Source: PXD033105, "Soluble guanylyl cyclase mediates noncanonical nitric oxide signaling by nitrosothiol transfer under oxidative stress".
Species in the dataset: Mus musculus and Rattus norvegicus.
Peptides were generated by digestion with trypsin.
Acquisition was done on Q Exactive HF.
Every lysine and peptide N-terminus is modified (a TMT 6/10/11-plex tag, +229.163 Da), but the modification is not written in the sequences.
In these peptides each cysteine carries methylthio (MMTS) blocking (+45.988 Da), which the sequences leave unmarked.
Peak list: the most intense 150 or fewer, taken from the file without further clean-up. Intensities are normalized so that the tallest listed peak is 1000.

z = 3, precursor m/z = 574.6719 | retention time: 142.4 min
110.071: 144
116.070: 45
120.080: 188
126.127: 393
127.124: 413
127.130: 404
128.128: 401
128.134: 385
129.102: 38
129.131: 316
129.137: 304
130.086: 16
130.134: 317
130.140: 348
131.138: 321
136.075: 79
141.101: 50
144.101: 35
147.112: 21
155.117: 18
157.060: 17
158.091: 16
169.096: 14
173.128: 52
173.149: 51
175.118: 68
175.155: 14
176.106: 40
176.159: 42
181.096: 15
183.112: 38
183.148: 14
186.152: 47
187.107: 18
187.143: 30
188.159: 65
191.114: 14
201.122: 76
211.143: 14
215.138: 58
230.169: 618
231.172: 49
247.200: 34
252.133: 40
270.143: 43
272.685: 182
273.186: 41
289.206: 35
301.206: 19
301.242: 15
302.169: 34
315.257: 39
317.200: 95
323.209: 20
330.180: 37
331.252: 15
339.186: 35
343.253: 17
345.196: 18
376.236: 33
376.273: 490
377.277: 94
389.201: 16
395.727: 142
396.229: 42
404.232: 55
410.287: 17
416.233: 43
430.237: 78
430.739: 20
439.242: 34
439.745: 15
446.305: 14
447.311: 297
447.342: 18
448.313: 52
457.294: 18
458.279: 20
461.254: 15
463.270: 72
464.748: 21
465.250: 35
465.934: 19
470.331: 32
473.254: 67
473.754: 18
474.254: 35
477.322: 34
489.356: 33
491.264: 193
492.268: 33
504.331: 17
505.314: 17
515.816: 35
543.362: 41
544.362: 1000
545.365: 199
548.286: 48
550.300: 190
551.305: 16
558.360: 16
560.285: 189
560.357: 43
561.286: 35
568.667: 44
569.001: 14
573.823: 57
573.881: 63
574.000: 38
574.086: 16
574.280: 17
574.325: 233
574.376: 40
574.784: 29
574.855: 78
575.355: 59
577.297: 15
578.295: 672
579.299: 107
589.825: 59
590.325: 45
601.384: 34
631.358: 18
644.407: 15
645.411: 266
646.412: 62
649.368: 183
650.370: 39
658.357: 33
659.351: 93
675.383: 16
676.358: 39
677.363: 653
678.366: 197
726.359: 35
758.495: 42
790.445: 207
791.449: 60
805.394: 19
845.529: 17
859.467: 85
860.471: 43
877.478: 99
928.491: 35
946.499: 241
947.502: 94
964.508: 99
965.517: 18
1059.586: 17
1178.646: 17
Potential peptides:
#1 SSSSVLSSLTPAK, probability 0.99
Precursor error: -2.2 ppm | Intensity explained: 79% | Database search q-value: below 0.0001 | Precursor neutral mass: 1720.994 Da | Order not shown by the fragments: none
Explained peaks: 376.273 (y1+ +K), 447.311 (y2+ +A), 544.362 (y3+ +P), 272.685 (y3++), 645.411 (y4+ +T), 323.209 (y4++), 758.495 (y5+ +L), 845.529 (y6+ +S), 317.200 (b1+ +S), 404.232 (b2+ +S), 491.264 (b3+ +S), 578.295 (b4+ +S), 677.363 (b5+ +V), 790.445 (b6+ +L), 877.478 (b7+ +S), 964.508 (b8+ +S), 1178.646 (b10+ +LT), 473.254 (b3-H2O+), 560.285 (b4-H2O+), 659.351 (b5-H2O+), 859.467 (b7-H2O+), 946.499 (b8-H2O+), 1059.586 (b9-H2O+), 289.206 (a1+), 376.236 (a2+), 463.270 (a3+), 550.300 (a4+), 649.368 (a5+), 568.667 (prec-H2O+++), 141.101 (int PA-CO), 169.096 (int PA), 173.128 (int LS-CO), 183.112 (int LS-H2O), 187.107 (int SV), 187.143 (int LT-CO), 201.122 (int LS), 215.138 (int LT), 252.133 (int TPA-H2O), 270.143 (int TPA), 302.169 (int SLT), 389.201 (int SSLT), 230.169 (whole tag), 126.127 (reporter ion), 127.124 (reporter ion), 127.130 (reporter ion), 128.128 (reporter ion), 128.134 (reporter ion), 129.131 (reporter ion), 129.137 (reporter ion), 130.134 (reporter ion), 130.140 (reporter ion), 131.138 (reporter ion), 231.172 (whole tag isotope), 273.186 (y3++ isotope), 377.277 (y1+ isotope), 448.313 (y2+ isotope), 474.254 (b3-H2O+ isotope), 492.268 (b3+ isotope), 545.365 (y3+ isotope), 551.305 (a4+ isotope), 561.286 (b4-H2O+ isotope), 569.001 (prec-H2O+++ isotope), 579.299 (b4+ isotope), 646.412 (y4+ isotope), 650.370 (a5+ isotope), 678.366 (b5+ isotope), 791.449 (b6+ isotope), 860.471 (b7-H2O+ isotope), 947.502 (b8-H2O+ isotope), 965.517 (b8+ isotope)